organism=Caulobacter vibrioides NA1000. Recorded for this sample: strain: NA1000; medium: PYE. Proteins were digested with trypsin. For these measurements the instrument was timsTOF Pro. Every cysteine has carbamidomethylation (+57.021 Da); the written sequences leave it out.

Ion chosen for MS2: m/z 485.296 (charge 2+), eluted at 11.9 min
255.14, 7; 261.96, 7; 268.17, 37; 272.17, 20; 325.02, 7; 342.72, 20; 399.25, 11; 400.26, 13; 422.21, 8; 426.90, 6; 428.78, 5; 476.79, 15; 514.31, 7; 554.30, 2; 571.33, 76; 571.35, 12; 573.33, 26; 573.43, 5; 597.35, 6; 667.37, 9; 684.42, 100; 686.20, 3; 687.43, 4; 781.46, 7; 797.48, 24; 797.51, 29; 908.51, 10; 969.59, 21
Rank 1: ATLIGNKPR [very high]
Share of listed intensity explained: 70%
Cleavages seen: 5 of 8
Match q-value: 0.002
Protein: TonB-dependent receptor (CCNA_03248, A0A0H3CB68)
Position in protein: 724-732
Organism: Caulobacter vibrioides
Peptide ends: one end was not made by the enzyme
Explained peaks:
684.42,y6
571.33,y5
268.17,b3-H2O
797.51,y7
969.59,parent
342.72,y6 2+
272.17,y2
476.79,parent-NH3 2+
399.25,y7 2+
514.31,y4
255.14,y2-NH3
554.30,y5-NH3